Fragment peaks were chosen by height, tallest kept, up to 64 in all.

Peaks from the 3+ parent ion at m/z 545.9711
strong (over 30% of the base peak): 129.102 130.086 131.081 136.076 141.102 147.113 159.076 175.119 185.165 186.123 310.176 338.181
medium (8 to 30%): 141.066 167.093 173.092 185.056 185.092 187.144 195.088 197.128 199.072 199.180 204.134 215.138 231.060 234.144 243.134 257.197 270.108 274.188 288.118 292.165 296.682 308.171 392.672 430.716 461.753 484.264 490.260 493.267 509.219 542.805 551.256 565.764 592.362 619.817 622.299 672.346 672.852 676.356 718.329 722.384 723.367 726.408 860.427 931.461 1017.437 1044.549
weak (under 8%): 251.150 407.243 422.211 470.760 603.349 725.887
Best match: [+57.0215]-KVIGHLAHGNLEYK
Confidence: 50%
Other possibilities: K[+57.0215]VIGHLAHGNLEYK, probability 35%
Peak annotations, taking the likeliest candidate: 147.113 = y(1), 310.176 = y(2), 723.367 = y(6), 860.427 = y(7), 430.716 = y(7)^2, 931.461 = y(8), 1044.549 = y(9), 619.817 = y(11)^2, 676.356 = y(12)^2, 725.887 = y(13)^2, 484.264 = y(13)^3, 186.123 = b(1), 592.362 = b(5), 296.682 = b(5)^2, 542.805 = b(10)^2, 129.102 = y(1)-H2O, 130.086 = y(1)-NH3, 292.165 = y(2)-H2O, 257.197 = a(2), 308.171 = int. IGH, 407.243 = int. VIGH, 422.211 = int. HGNL, 136.076 = imm(Y)

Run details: The sample was prepared from Escherichia coli. Protease used: trypsin. Acquisition details: instrument Q Exactive, fragmentation HCD.